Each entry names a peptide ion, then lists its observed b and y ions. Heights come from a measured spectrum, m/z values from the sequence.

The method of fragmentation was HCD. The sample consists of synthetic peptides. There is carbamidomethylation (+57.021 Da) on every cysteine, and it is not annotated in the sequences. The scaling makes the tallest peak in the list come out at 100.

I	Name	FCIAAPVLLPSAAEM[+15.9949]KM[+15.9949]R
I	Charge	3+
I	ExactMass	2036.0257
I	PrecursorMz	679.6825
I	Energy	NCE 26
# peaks
175.119 ... 2 <y1>
308.106 ... 74 <b2>
322.154 ... 1 <y2>
421.190 ... 23 <b3>
450.249 ... 1 <y3>
492.228 ... 11 <b4>
526.747 ... 15 <y9^2>
563.265 ... 11 <b5>
583.289 ... 5 <y10^2>
639.831 ... 5 <y11^2>
689.365 ... 3 <y12^2>
737.891 ... 100 <y13^2>
759.386 ... 2 <b7>
773.410 ... 34 <y14^2>
797.364 ... 2 <y6>
808.929 ... 70 <y15^2>
858.447 ... 2 <b16^2>
865.471 ... 57 <y16^2>
872.470 ... 5 <b8>
945.486 ... 3 <y17^2>
1052.486 ... 36 <y9>
1165.570 ... 5 <y10>
1278.654 ... 2 <y11>

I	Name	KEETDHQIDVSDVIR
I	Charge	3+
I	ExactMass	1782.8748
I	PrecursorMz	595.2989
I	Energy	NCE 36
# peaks
175.119 ... 32 <y1>
258.145 ... 2 <b2>
288.203 ... 7 <y2>
302.135 ... 8 <b5^2>
370.664 ... 27 <b6^2>
387.187 ... 2 <b3>
387.271 ... 46 <y3>
434.693 ... 28 <b7^2>
502.298 ... 13 <y4>
548.749 ... 13 <b9^2>
589.330 ... 54 <y5>
591.317 ... 13 <y10^2>
603.262 ... 18 <b5>
648.831 ... 2 <y11^2>
688.399 ... 63 <y6>
699.355 ... 6 <y12^2>
740.321 ... 44 <b6>
763.876 ... 4 <y13^2>
803.426 ... 100 <y7>
828.397 ... 7 <y14^2>
868.380 ... 8 <b7>
916.510 ... 71 <y8>
1044.568 ... 26 <y9>
1181.627 ... 2 <y10>

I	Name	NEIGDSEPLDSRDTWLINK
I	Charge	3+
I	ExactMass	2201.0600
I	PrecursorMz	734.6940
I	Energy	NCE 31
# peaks
147.113 ... 13 <y1>
244.093 ... 100 <b2>
261.156 ... 53 <y2>
357.177 ... 25 <b3>
374.240 ... 16 <y3>
487.324 ... 8 <y4>
566.809 ... 7 <y9^2>
624.323 ... 2 <y10^2>
729.391 ... 44 <y12^2>
774.451 ... 5 <y6>
793.912 ... 7 <y13^2>
837.428 ... 33 <y14^2>
894.942 ... 15 <y15^2>
923.453 ... 91 <y16^2>
971.463 ... 7 <b17^2>
979.995 ... 42 <y17^2>
1132.611 ... 11 <y9>
1247.638 ... 2 <y10>
1457.775 ... 14 <y12>

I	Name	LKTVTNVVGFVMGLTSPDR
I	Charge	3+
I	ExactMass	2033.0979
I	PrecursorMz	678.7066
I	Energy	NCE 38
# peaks
175.119 ... 45 <y1>
242.186 ... 5 <b2>
288.143 ... 2 <y5^2>
290.146 ... 1 <y2>
378.734 ... 1 <b7^2>
387.199 ... 23 <y3>
442.302 ... 2 <b4>
474.231 ... 35 <y4>
575.278 ... 64 <y5>
657.393 ... 8 <b6>
688.362 ... 20 <y6>
689.363 ... 8 <y13^2>
745.384 ... 100 <y7>
746.385 ... 31 <y14^2>
756.461 ... 12 <b7>
855.530 ... 4 <b8>
876.424 ... 71 <y8>
912.551 ... 14 <b9>
975.493 ... 12 <y9>
1059.620 ... 16 <b10>
1122.561 ... 4 <y10>
1158.688 ... 5 <b11>
1179.583 ... 13 <y11>

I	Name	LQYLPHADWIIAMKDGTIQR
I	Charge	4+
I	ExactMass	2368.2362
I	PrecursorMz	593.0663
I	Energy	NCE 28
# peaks
242.150 ... 39 <b2>
405.213 ... 5 <b3>
409.230 ... 4 <y7^2>
510.269 ... 7 <y9^2>
566.811 ... 12 <y10^2>
574.331 ... 30 <y5>
585.638 ... 10 <y15^3>
617.989 ... 100 <y16^3>
618.319 ... 89 <b16^3>
619.322 ... 6 <b10^2>
655.684 ... 9 <y17^3>
689.358 ... 15 <y6>
710.038 ... 79 <y18^3>
711.382 ... 8 <b12^2>
716.392 ... 4 <y12^2>
752.725 ... 19 <y19^3>
773.906 ... 8 <y13^2>
809.424 ... 13 <y14^2>
817.453 ... 8 <y7>
877.954 ... 6 <y15^2>
926.480 ... 41 <y16^2>
926.974 ... 34 <b16^2>
1019.530 ... 7 <y9>

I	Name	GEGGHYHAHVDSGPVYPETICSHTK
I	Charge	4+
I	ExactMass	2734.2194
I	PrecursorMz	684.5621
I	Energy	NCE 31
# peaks
147.113 ... 7 <y1>
187.071 ... 2 <b2>
244.093 ... 2 <b3>
248.160 ... 5 <y2>
301.114 ... 1 <b4>
301.122 ... 1 <b6^2>
385.219 ... 3 <y3>
423.711 ... 4 <y7^2>
438.173 ... 2 <b5>
467.869 ... 2 <b14^3>
472.251 ... 6 <y4>
473.699 ... 4 <b9^2>
488.232 ... 2 <y8^2>
523.234 ... 4 <b10^2>
536.758 ... 58 <y9^2>
580.747 ... 5 <b11^2>
618.290 ... 10 <y10^2>
624.263 ... 6 <b12^2>
632.282 ... 19 <y5>
652.774 ... 56 <b13^2>
701.300 ... 32 <b14^2>
745.366 ... 11 <y6>
750.834 ... 100 <b15^2>
809.333 ... 4 <b8>
832.366 ... 37 <b16^2>
846.414 ... 28 <y7>
945.414 ... 3 <b18^2>
946.391 ... 3 <b9>
975.456 ... 14 <y8>
1045.460 ... 3 <b10>
1072.509 ... 47 <y9>
1160.487 ... 2 <b11>
1235.573 ... 3 <y10>
1304.540 ... 2 <b13>

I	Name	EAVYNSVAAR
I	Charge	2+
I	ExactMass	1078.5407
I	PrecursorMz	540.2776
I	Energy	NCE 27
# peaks
175.119 ... 5 <y1>
201.087 ... 44 <b2>
246.156 ... 8 <y2>
300.155 ... 22 <b3>
309.172 ... 1 <y6^2>
317.193 ... 27 <y3>
390.704 ... 12 <y7^2>
416.262 ... 17 <y4>
440.238 ... 8 <y8^2>
463.219 ... 2 <b4>
475.756 ... 1 <y9^2>
503.294 ... 49 <y5>
577.262 ... 1 <b5>
617.337 ... 84 <y6>
664.294 ... 1 <b6>
763.362 ... 13 <b7>
780.400 ... 100 <y7>
879.468 ... 27 <y8>
950.505 ... 2 <y9>

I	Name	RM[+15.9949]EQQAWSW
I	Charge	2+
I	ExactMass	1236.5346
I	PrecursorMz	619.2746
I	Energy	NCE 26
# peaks
205.097 ... 43 <y1>
292.129 ... 100 <y2>
304.144 ... 1 <b2>
345.155 ... 9 <b5^2>
380.674 ... 10 <b6^2>
433.186 ... 3 <b3>
473.714 ... 12 <b7^2>
478.208 ... 11 <y3>
517.230 ... 16 <b8^2>
549.246 ... 2 <y4>
561.245 ... 7 <b4>
677.304 ... 1 <y5>
689.304 ... 18 <b5>
760.341 ... 67 <b6>
946.420 ... 96 <b7>
1033.452 ... 48 <b8>

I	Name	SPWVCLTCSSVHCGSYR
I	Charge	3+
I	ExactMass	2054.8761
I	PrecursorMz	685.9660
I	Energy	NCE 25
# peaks
185.092 ... 9 <b2>
371.171 ... 23 <b3>
390.166 ... 4 <y6^2>
439.701 ... 2 <y7^2>
470.240 ... 13 <b4>
482.236 ... 2 <y4>
606.748 ... 7 <y10^2>
630.270 ... 2 <b5>
642.266 ... 5 <y5>
657.272 ... 44 <y11^2>
707.816 ... 2 <b12^2>
713.814 ... 18 <y12^2>
743.354 ... 1 <b6>
779.325 ... 8 <y6>
793.829 ... 100 <y13^2>
843.363 ... 59 <y14^2>
936.403 ... 37 <y15^2>
1052.458 ... 2 <y9>